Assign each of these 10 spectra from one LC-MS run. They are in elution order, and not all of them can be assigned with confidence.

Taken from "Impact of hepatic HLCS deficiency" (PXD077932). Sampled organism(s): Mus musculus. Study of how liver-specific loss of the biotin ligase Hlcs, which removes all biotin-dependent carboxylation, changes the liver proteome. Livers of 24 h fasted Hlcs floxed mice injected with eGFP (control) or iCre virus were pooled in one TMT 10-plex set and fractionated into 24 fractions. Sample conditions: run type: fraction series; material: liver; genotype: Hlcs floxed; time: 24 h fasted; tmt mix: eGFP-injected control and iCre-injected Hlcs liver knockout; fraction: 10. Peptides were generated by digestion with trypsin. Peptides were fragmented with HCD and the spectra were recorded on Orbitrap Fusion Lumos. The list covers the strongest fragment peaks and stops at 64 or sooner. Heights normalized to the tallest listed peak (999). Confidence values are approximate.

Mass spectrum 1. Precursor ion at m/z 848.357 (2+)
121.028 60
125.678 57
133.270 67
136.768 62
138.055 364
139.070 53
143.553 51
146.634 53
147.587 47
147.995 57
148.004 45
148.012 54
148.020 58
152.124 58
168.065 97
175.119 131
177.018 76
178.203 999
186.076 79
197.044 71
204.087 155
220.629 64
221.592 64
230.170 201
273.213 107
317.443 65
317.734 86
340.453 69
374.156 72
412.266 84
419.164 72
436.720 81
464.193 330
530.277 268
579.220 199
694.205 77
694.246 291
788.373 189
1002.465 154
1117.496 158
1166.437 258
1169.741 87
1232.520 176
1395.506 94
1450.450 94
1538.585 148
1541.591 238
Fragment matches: 175.119: y1 +R, 464.193: y3 +C[Carbamidomethyl]E, 579.220: y4 +D, 694.246: y5 +D, 1166.437: y10, 1395.506: y13 +GGD, 530.277: b4, 788.373: b7 +SGN, 1002.465: b9 +VD, 1117.496: b10 +D, 1232.520: b11 +D, 273.213: a1, 230.170: cleaved tag
Ranked matches:
- [TMT6plex]-AGGDSGNVDDDC[Carbamidomethyl]ER	confident

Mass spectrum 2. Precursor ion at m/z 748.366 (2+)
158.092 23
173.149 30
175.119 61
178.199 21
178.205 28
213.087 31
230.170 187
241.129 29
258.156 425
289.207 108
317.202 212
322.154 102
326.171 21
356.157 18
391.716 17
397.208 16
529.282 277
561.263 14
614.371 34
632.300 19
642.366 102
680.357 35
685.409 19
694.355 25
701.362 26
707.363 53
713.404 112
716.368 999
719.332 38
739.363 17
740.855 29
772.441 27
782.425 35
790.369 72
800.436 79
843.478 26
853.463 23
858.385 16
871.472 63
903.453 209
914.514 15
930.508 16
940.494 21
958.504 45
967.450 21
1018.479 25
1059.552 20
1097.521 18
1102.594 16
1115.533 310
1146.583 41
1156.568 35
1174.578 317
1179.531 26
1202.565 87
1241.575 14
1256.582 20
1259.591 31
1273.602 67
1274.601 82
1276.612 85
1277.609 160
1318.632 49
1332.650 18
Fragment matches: 175.119: y1 +R, 322.154: y2 +M[Oxidation], 967.450: y9, 1179.531: y11 +PD, 317.202: b1 +[TMT6plex]-S, 529.282: b3 +PD, 642.366: b4 +I, 713.404: b5 +A, 800.436: b6 +S, 871.472: b7 +A, 958.504: b8 +S, 1059.552: b9 +T, 1174.578: b10 +D, 158.092: y1-NH3, 258.156: y2-CH4SO, 561.263: y5-CH4SO, 632.300: y6-CH4SO, 719.332: y7-CH4SO, 790.369: y8-CH4SO, 903.453: y9-CH4SO, 1018.479: y10-CH4SO, 1115.533: y11-CH4SO, 782.425: b6-H2O, 853.463: b7-H2O, 940.494: b8-H2O, 1156.568: b10-H2O, 289.207: a1, 614.371: a4, 685.409: a5, 772.441: a6, 843.478: a7, 930.508: a8, 1146.583: a10, 716.368: prec-CH4SO^2+, 739.363: prec-H2O^2+, 326.171: internal PDI, 397.208: internal PDIA, 230.170: cleaved tag
Ranked matches:
- [TMT6plex]-SPDIASASTDM[Oxidation]R	confident

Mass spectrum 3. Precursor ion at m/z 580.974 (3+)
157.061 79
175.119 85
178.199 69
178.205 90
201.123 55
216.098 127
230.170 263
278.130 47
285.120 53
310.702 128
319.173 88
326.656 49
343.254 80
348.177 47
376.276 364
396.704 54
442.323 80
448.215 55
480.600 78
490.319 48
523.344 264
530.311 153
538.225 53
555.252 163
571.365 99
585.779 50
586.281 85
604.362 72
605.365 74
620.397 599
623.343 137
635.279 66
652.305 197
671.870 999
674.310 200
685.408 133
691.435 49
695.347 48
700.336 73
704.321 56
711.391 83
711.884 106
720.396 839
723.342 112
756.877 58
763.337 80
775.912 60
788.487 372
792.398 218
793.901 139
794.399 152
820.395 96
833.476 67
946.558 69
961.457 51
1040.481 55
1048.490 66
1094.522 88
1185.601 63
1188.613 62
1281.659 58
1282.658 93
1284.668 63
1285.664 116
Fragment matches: 175.119: y1 +R, 319.173: y3 +SG, 448.215: y4 +E, 674.310: y6 +PE, 585.779: y10^2+, 343.254: b1 +[TMT6plex]-L, 442.323: b2 +V, 571.365: b3 +E, 685.408: b4 +N, 216.098: y4-NH3^2+, 230.170: cleaved tag
Ranked matches:
- [TMT6plex]-LVENPERPEESGR	probable

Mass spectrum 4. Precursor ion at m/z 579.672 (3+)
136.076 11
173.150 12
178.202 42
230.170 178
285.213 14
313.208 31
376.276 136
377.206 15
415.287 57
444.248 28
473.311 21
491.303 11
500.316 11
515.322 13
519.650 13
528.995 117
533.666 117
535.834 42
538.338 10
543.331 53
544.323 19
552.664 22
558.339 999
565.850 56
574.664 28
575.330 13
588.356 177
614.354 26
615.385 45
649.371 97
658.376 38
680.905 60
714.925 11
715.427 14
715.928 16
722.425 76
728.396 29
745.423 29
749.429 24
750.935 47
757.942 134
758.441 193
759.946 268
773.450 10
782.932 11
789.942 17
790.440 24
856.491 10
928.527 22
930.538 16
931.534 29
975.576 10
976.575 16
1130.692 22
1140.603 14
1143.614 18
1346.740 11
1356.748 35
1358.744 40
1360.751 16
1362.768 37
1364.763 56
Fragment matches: 376.276: y1 +K[TMT6plex], 491.303: y2 +D, 588.356: y3 +P, 473.311: y4^2+ +K[TMT6plex], 1130.692: y6 +AN, 565.850: y6^2+, 615.385: y7^2+ +V, 680.905: y8^2+ +M, 377.206: b1 +[TMT6plex]-M[Oxidation], 575.330: b6^2+, 444.248: b2-CH4SO, 614.354: b4-CH4SO, 728.396: b5-CH4SO, 558.339: prec-CH4SO^3+, 230.170: cleaved tag
Ranked matches:
- [TMT6plex]-M[Oxidation]MVANK[TMT6plex]PDK[TMT6plex]	probable

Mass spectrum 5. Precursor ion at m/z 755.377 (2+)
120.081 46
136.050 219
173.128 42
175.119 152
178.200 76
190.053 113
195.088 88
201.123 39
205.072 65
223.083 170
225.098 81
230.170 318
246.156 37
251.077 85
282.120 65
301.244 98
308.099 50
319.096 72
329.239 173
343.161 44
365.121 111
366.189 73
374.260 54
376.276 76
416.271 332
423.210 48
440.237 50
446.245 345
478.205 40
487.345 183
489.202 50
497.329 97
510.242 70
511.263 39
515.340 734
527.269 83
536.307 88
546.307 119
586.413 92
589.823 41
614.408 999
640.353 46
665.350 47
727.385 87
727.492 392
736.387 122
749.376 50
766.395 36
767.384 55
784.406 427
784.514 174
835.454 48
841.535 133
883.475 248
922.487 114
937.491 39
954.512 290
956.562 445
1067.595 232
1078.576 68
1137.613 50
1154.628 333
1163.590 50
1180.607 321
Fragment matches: 376.276: y1 +K[TMT6plex], 536.307: y2 +C[Carbamidomethyl], 665.350: y3 +E, 736.387: y4 +A, 835.454: y5 +V, 922.487: y6 +S, 1078.576: y8 +GV, 190.053: b1 +[Acetyl]-M[Oxidation], 319.096: b2 +E, 489.202: b4 +IG, 230.170: cleaved tag
Ranked matches:
- [Acetyl]-M[Oxidation]EIGVSVAEC[Carbamidomethyl]K[TMT6plex]	probable

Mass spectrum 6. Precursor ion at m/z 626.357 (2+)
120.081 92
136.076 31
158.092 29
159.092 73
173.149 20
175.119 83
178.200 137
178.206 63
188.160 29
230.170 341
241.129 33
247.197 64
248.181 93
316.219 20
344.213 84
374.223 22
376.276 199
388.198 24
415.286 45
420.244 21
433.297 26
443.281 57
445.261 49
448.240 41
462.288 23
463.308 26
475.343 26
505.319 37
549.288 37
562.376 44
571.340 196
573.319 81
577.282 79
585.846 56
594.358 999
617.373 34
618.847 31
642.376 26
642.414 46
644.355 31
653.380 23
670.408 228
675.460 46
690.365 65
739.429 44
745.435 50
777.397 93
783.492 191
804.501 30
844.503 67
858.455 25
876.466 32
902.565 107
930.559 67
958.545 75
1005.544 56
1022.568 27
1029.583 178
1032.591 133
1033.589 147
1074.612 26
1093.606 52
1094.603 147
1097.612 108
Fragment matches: 175.119: y1 +R, 344.213: b1 +[TMT6plex]-N, 443.281: b2 +V, 571.340: b3 +Q, 670.408: b4 +V, 783.492: b5 +L, 930.559: b6 +F, 158.092: y1-NH3, 617.373: y5-CH4SO, 745.435: y6-CH4SO, 844.503: y7-CH4SO, 653.380: b4-NH3, 316.219: a1, 415.286: a2, 642.414: a4, 902.565: a6, 594.358: prec-CH4SO^2+, 120.081: imm F, 230.170: cleaved tag
Ranked matches:
- [TMT6plex]-NVQVLFM[Oxidation]R	confident

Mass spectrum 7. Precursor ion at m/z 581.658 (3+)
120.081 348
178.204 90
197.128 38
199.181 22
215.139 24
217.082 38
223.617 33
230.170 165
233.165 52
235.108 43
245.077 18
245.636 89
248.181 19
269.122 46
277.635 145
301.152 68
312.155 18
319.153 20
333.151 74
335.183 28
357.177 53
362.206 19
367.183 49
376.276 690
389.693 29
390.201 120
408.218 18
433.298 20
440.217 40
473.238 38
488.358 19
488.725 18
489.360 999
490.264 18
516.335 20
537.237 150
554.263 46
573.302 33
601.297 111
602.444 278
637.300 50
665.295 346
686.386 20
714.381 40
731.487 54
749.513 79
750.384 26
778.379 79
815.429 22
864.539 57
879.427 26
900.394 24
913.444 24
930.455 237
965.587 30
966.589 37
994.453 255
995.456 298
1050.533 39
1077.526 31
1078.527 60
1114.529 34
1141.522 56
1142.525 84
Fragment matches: 376.276: y1 +K[TMT6plex], 489.360: y2 +L, 602.444: y3 +I, 749.513: y4 +F, 864.539: y5 +D, 965.587: y6 +T, 390.201: b1 +[TMT6plex]-C[Carbamidomethyl], 537.237: b2 +M[Oxidation], 665.295: b3 +Q, 778.379: b4 +L, 879.427: b5 +T, 994.453: b6 +D, 1141.522: b7 +F, 473.238: b2-CH4SO, 601.297: b3-CH4SO, 714.381: b4-CH4SO, 815.429: b5-CH4SO, 930.455: b6-CH4SO, 1077.526: b7-CH4SO, 362.206: a1, 637.300: a3, 750.384: a4, 197.128: internal LT-H2O, 215.139: internal LT, 217.082: internal TD, 120.081: imm F, 230.170: cleaved tag, 995.456: b6 13C
Ranked matches:
- [TMT6plex]-C[Carbamidomethyl]M[Oxidation]QLTDFILK[TMT6plex]	confident

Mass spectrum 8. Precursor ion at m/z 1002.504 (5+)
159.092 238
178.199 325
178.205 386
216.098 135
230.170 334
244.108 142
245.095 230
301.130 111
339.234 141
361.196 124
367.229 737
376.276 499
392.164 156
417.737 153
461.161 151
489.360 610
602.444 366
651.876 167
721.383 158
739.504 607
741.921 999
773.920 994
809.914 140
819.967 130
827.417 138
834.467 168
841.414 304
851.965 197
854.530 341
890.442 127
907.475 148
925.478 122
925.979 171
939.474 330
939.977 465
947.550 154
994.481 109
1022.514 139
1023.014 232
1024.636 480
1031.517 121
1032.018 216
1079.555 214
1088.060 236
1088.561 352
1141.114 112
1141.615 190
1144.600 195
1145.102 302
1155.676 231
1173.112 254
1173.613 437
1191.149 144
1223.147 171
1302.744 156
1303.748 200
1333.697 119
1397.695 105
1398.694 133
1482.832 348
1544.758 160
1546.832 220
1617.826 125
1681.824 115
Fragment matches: 376.276: y1 +K[TMT6plex], 489.360: y2 +I, 602.444: y3 +I, 739.504: y4 +H, 854.530: y5 +D, 1024.636: y7 +GL, 1155.676: y8 +M, 1302.744: y9 +F, 651.876: y9^2+, 1546.832: y11 +PM[Oxidation], 773.920: y11^2+, 851.965: y13^2+ +GV, 367.229: b1 +[TMT6plex]-H, 721.383: b4 +PQE, 361.196: b4^2+, 834.467: b5 +L, 417.737: b5^2+, 947.550: b6 +L, 1397.695: b10, 1544.758: b11 +F, 1681.824: b12 +H, 841.414: b12^2+, 939.474: b14^2+ +PV, 1031.517: b16^2+ +PS, 1088.060: b17^2+ +I, 1144.600: b18^2+ +I, 1173.112: b19^2+ +G, 925.478: b23^3+, 1482.832: y11-CH4SO, 741.921: y11-CH4SO^2+, 819.967: y13-CH4SO^2+, 1333.697: b10-CH4SO, 1617.826: b12-CH4SO, 1022.514: b16-H2O^2+, 1079.555: b17-NH3^2+, 339.234: a1, 216.098: internal NT, 244.108: internal GW, 245.095: internal PM[Oxidation], 301.130: internal GWG, 392.164: internal PM[Oxidation]F, 461.161: internal C[Carbamidomethyl]GWG, 159.092: imm W, 230.170: cleaved tag, 939.977: b14^2+ 13C, 1023.014: b16-H2O^2+ 13C, 1032.018: b16^2+ 13C, 1088.561: b17^2+ 13C, 1145.102: b18^2+ 13C, 1173.613: b19^2+ 13C, 1303.748: y9 13C, 1398.694: b10 13C
Ranked matches:
- [TMT6plex]-HPQELLTSM[Oxidation]DFHPVPSIIGVNTDEC[Carbamidomethyl]GWGVPM[Oxidation]FMGLDHIIK[TMT6plex]	confident

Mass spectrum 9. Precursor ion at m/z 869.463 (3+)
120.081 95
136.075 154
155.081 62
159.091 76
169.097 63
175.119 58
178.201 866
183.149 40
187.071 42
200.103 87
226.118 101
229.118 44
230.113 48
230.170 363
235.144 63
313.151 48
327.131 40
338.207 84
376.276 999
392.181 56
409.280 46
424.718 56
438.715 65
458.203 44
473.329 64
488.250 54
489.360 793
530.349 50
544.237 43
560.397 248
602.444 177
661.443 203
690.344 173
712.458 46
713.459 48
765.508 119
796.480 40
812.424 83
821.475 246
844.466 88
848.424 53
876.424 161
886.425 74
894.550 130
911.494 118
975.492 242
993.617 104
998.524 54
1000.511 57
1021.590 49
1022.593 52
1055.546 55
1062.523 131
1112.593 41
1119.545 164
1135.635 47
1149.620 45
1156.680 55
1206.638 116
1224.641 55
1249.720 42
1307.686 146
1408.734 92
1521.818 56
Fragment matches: 376.276: y1 +K[TMT6plex], 489.360: y2 +I, 602.444: y3 +L, 765.508: y4 +Y, 894.550: y5 +E, 993.617: y6 +V, 1156.680: y7 +Y, 690.344: b4, 876.424: b5 +W, 975.492: b6 +V, 1062.523: b7 +S, 1119.545: b8 +G, 812.424: b5-CH4SO, 911.494: b6-CH4SO, 998.524: b7-CH4SO, 1055.546: b8-CH4SO, 848.424: a5, 155.081: internal GP, 169.097: internal PA, 226.118: internal GPA, 229.118: internal VE, 313.151: internal SGPA, 327.131: internal YY, 392.181: internal YVE, 136.075: imm Y, 159.091: imm W, 230.170: cleaved tag
Ranked matches:
- [TMT6plex]-AM[Oxidation]NQWVSGPAYYVEYLIK[TMT6plex]	confident

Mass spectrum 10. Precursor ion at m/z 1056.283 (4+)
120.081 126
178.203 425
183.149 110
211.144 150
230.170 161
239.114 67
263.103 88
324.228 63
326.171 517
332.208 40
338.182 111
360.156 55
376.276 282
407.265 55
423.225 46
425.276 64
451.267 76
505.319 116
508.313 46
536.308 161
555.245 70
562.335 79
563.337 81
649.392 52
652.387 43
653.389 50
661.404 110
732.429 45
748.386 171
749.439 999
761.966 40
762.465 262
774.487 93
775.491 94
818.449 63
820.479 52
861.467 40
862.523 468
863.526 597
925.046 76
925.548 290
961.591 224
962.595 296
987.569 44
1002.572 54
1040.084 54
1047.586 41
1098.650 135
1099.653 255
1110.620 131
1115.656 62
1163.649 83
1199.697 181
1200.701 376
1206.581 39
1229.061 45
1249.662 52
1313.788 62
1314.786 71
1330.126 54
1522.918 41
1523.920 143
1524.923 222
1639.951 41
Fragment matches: 376.276: y1 +K[TMT6plex], 505.319: y2 +E, 1163.649: y8, 1330.126: b21^2+, 1229.061: b19-H2O^2+, 120.081: imm F, 230.170: cleaved tag
Ranked matches:
- [TMT6plex]-DSYGASSPWC[Carbamidomethyl]DYQLRPNFTIAMVVAPELFTAEK[TMT6plex]	possible